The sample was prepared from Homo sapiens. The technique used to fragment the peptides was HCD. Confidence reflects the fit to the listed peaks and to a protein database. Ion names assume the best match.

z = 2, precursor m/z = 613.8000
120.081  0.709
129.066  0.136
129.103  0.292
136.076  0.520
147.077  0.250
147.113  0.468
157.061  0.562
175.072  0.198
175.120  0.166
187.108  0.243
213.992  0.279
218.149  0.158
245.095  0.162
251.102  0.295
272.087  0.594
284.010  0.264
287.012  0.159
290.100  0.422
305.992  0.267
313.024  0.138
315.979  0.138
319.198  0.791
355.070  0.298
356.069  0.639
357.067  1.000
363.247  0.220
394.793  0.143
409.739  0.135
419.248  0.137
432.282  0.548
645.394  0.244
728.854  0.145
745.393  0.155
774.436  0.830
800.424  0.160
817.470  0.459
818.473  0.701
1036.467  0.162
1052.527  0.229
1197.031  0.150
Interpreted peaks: y1 at 147.11; y2 at 218.15; y3 at 319.20; y4 at 432.28; y6 at 645.39; y7 at 774.44; y9 at 1052.53; b2 at 175.07; b3 at 290.10; y1-18 at 129.10; b2-18 at 157.06; b3-18 at 272.09; a2 at 147.08; imm(Y) at 136.08
Candidates, best first:
* SSDYENVLTAK (prob. 99%)
Calculated mass: 1225.5826 Da
Error: +2.3 ppm
Bond coverage: 8 of 10
Taxon: Homo sapiens
Measured neutral mass: 1225.585 Da